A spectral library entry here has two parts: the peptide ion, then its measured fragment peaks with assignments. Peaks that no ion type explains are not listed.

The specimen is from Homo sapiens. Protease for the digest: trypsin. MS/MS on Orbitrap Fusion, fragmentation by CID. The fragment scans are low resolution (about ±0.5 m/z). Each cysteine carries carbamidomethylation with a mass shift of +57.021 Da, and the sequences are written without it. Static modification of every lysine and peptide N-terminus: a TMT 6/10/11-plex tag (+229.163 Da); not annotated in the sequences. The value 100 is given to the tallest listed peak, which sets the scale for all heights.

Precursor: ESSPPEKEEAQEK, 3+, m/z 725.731
-----
359.3=14 b1 or y1-NH3;
376.3=41 y1;
446.2=13 b2;
505.4=19 y2;
533.3=28 b3;
607.7=20 b7^2;
660.6=50 y7^2;
672.3=70 b8^2;
704.3=54 y4;
736.4=20 b9^2;
772.2=23 b10^2;
773.8=18 y9^2;
822.4=100 y10^2;
836.1=22 b11^2;
856.2=17 b6;
865.9=19 y11^2;
900.7=43 b12^2;
909.0=53 y12^2
-----
Est. probability: 99%

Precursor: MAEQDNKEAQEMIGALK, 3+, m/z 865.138
-----
376.2=29 y1;
489.3=21 y2;
617.4=62 y4;
689.2=21 b4;
703.2=56 b8^2;
730.1=40 y5;
802.5=53 b10^2;
804.1=50 b5;
805.3=33 b5 isotope;
829.4=21 y11-H2O^2;
838.5=33 y11^2;
843.4=50 y6-H2O;
895.6=100 y12^2;
932.8=92 b12^2;
989.3=43 b13^2;
1016.8=19 y14^2;
1053.1=48 b15^2;
1117.1=30 y16^2
-----
Est. probability: 99%